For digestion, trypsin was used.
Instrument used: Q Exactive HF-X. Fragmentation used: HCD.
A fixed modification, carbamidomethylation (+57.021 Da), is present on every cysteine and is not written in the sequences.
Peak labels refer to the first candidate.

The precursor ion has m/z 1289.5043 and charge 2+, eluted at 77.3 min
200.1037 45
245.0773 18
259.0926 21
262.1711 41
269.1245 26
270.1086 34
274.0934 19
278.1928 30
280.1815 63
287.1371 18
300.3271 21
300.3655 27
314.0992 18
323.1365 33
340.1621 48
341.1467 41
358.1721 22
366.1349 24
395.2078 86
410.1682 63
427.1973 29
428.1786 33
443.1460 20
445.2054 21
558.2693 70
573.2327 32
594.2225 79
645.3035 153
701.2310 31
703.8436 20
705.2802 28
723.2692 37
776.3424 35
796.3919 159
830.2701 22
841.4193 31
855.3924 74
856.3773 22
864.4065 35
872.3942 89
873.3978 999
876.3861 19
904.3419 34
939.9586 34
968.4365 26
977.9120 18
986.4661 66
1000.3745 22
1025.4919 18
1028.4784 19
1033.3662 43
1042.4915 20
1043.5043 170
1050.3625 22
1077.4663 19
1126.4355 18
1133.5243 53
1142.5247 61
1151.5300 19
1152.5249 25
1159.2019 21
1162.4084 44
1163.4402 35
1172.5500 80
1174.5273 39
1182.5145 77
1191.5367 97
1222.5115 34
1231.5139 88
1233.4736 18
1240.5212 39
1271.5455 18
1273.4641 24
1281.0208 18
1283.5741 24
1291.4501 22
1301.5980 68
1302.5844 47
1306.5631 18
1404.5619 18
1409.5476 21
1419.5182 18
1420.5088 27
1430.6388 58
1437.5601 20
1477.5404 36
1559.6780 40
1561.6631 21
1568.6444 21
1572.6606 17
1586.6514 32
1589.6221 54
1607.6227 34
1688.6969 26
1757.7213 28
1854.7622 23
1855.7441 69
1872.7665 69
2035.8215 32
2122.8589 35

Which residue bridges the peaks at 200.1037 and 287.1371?
Measured gap 87.0334 versus residue mass 87.0320: a match to serine (S).

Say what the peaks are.
280.1815 [y2] | 395.2078 [y3] | 558.2693 [y4] | 645.3035 [y5] | 776.3424 [y6] | 873.3978 [y7] | 1043.5043 [y9] | 1172.5500 [y10] | 1301.5980 [y11] | 1430.6388 [y12] | 1559.6780 [y13] | 1688.6969 [y14] | 1855.7441 [y15] | 200.1037 [b2] | 287.1371 [b3] | 358.1721 [b4] | 445.2054 [b5] | 262.1711 [y2-H2O] | 855.3924 [y7-H2O] | 856.3773 [y7-NH3] | 1025.4919 [y9-H2O] | 1283.5741 [y11-H2O] | 1757.7213 [y15-H3PO4] | 1872.7665 [y16-H3PO4] | 2035.8215 [y17-H3PO4] | 2122.8589 [y18-H3PO4] | 269.1245 [b3-H2O] | 270.1086 [b3-NH3] | 340.1621 [b4-H2O] | 341.1467 [b4-NH3] | 427.1973 [b5-H2O] | 428.1786 [b5-NH3] | 705.2802 [b7-H2O] | 1607.6227 [b15-H3PO4] | 1240.5212 [prec-H3PO4^2] | 245.0773 [DE internal] | 259.0926 [EE internal] | 594.2225 [PMSYD internal] | 723.2692 [PMSYDE internal]

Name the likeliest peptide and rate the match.
* QASASYDS[+79.9663]EEEEEGLPMSYDEK[+4.0251]	99%

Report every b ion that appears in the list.
b2, b3, b4 and b5.

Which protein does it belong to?
Bromodomain-containing protein 3 (BRD3, Q15059), residues 556 to 577.